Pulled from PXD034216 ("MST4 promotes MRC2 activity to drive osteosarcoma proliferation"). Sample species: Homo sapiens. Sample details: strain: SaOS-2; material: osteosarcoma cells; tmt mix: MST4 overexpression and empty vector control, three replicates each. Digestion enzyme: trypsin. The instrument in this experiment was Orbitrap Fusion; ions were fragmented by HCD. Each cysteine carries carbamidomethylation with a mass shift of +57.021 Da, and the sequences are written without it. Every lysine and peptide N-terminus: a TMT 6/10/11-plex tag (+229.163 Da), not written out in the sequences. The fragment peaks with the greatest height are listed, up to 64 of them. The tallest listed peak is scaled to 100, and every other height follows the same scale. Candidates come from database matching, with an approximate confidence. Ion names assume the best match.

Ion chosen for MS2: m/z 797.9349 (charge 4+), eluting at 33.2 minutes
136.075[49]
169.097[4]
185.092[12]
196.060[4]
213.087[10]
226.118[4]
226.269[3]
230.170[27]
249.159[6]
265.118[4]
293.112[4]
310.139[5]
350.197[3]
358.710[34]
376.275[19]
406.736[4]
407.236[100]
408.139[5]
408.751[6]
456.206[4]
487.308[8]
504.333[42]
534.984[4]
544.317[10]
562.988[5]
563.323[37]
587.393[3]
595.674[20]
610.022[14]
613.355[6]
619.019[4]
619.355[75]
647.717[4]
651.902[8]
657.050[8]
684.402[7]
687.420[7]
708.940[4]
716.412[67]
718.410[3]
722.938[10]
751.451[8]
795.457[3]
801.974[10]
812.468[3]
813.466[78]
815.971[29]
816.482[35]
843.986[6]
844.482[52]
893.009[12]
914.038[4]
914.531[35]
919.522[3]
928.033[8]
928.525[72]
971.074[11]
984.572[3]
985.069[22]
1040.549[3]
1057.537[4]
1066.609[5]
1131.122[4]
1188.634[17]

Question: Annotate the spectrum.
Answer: {"376.275": "y1 +K", "504.333": "y2 +Q", "619.355": "y3 +D", "716.412": "y4 +P", "358.710": "y4++", "813.466": "y5 +P", "407.236": "y5++", "1057.537": "y7 +ED", "408.751": "b3++ +KND", "651.902": "b5++ +KE", "687.420": "b6++ +A", "722.938": "b7++ +A", "751.451": "b8++ +G", "815.971": "b9++ +E", "544.317": "b9+++", "844.482": "b10++ +G", "563.323": "b10+++", "893.009": "b11++ +P", "595.674": "b11+++", "928.525": "b12++ +A", "985.069": "b13++ +L", "657.050": "b13+++", "1066.609": "b14++ +Y", "1131.122": "b15++ +E", "1188.634": "b16++ +D", "487.308": "y2-NH3", "350.197": "y4-NH3++", "795.457": "y5-H2O", "919.522": "b12-H2O++", "169.097": "internal PA", "185.092": "internal DP-CO", "213.087": "internal DP", "226.118": "internal GPA", "265.118": "internal YE-CO", "293.112": "internal YE", "310.139": "internal DPP", "408.139": "internal YED", "136.075": "imm. Y", "230.170": "intact tag"}

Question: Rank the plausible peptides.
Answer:
1. KNDKEAAGEGPALYEDPPDQK (99%)

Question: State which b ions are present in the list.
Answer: b3, b5, b6, b7, b8, b9, b10, b11, b12, b13, b14, b15 and b16.

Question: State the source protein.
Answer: DNA repair nuclease/redox regulator APEX1 (APEX1, P27695), residues 32 to 52.

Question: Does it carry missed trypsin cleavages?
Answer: 2: after K1 and K4.